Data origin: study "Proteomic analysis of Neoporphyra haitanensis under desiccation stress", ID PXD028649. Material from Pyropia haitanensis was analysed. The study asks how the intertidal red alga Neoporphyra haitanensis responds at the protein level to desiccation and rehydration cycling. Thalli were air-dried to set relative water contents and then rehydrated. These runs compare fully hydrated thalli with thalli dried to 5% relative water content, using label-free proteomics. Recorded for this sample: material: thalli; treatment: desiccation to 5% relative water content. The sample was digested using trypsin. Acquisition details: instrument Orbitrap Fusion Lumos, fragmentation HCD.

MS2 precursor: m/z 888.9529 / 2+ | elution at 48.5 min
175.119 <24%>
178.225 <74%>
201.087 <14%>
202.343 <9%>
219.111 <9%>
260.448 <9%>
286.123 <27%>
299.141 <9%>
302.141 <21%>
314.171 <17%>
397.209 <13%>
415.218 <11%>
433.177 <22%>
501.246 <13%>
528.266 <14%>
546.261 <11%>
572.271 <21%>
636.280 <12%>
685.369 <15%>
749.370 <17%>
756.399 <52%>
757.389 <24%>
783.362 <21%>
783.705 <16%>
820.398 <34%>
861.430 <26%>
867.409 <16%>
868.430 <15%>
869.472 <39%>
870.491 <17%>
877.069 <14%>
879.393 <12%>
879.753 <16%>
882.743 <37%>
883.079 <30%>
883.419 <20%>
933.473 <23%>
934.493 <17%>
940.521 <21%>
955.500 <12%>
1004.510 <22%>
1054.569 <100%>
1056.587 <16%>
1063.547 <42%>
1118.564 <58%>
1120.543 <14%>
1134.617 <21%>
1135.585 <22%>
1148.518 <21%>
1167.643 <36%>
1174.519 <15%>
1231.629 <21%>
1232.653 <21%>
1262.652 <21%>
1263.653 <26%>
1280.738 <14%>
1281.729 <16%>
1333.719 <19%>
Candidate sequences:
* MTAELINAIAIEQGM[+15.9949]R	confident, 99%
PTMs: oxidation on M15
Molecular formula: C74H129N21O25S2
Precursor mass error: +0.1 ppm
Matched intensity: 39%
Bonds covered: 9 of 15
Neutral mass: 1775.891 Da
Identified fragments:
175.119 <24%> <y1>
178.225 <74%> <?>
201.087 <14%> <?>
202.343 <9%> <?>
219.111 <9%> <?>
260.448 <9%> <?>
286.123 <27%> <b3-H2O>
299.141 <9%> <?>
302.141 <21%> <?>
314.171 <17%> <internal AEL>
397.209 <13%> <?>
415.218 <11%> <internal TAEL>
433.177 <22%> <b4>
501.246 <13%> <?>
528.266 <14%> <?>
546.261 <11%> <b5>
572.271 <21%> <?>
636.280 <12%> <y5>
685.369 <15%> <?>
749.370 <17%> <y6>
756.399 <52%> <y7-CH4SO>
757.389 <24%> <?>
783.362 <21%> <?>
783.705 <16%> <?>
820.398 <34%> <y7>
861.430 <26%> <?>
867.409 <16%> <?>
868.430 <15%> <?>
869.472 <39%> <?>
870.491 <17%> <?>
877.069 <14%> <?>
879.393 <12%> <?>
879.753 <16%> <?>
882.743 <37%> <?>
883.079 <30%> <?>
883.419 <20%> <?>
933.473 <23%> <y8>
934.493 <17%> <?>
940.521 <21%> <y9-CH4SO>
955.500 <12%> <?>
1004.510 <22%> <y9>
1054.569 <100%> <y10-CH4SO>
1056.587 <16%> <?>
1063.547 <42%> <?>
1118.564 <58%> <y10>
1120.543 <14%> <?>
1134.617 <21%> <?>
1135.585 <22%> <?>
1148.518 <21%> <?>
1167.643 <36%> <y11-CH4SO>
1174.519 <15%> <?>
1231.629 <21%> <y11>
1232.653 <21%> <?>
1262.652 <21%> <?>
1263.653 <26%> <?>
1280.738 <14%> <y12-CH4SO>
1281.729 <16%> <?>
1333.719 <19%> <?>